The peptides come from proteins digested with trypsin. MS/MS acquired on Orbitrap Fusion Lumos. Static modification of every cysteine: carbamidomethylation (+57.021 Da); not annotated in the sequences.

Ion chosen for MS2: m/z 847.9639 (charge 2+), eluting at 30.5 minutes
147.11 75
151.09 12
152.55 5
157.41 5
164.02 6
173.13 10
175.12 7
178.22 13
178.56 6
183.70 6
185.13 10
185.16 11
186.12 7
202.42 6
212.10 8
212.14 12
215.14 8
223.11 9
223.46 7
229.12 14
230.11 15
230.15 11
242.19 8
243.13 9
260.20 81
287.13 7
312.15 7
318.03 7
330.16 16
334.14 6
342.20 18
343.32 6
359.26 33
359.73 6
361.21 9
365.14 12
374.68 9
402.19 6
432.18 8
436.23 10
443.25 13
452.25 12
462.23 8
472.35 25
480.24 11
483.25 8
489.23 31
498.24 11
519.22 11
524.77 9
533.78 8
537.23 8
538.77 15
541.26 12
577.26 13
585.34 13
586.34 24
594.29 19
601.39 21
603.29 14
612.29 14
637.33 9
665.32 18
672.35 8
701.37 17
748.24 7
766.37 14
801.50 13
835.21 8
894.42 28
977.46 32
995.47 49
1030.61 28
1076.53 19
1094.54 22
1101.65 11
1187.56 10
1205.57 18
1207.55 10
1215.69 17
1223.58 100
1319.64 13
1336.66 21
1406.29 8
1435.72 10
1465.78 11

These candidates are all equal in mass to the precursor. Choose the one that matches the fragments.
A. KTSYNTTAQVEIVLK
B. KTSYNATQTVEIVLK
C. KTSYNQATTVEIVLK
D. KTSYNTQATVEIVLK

Answer: B
Series b and y, matched ions: 18 for A, 23 for B, 20 for C and 20 for D.

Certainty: secure, 99%
Assigned peaks: b11 1223.58, y2 260.20, y1 147.11, b9 995.47, y3 359.26, b9-H2O 977.46, b9-H2O^2 489.23, b8 894.42, y9 1030.61, y4 472.35, b10 1094.54, b12 1336.66, y5 601.39, b5 594.29, b10-H2O 1076.53, internal-VEI 342.20, b11-H2O 1205.57, b6 665.32, y11 1215.69, internal-TVE 330.16, internal-TQ 230.11, b10-H2O^2 538.77, b11-H2O^2 603.29, internal-VE 229.12, b7 766.37, b11^2 612.29, b5-NH3 577.26, internal-TVEI 443.25, b12-NH3 1319.64, y7 801.50, internal-SYN 365.14, a4 452.25, b2-H2O 212.14, b9^2 498.24, y13 1465.78, y10 1101.65, b2 230.15, b4 480.24, b13 1435.72, a6 637.33, internal-EI 243.13, b7-H2O^2 374.68, y2-H2O 242.19, internal-EI-CO 215.14, internal-TQ-H2O 212.10, b4-H2O 462.23, internal-NAT 287.13, internal-TVE-H2O 312.15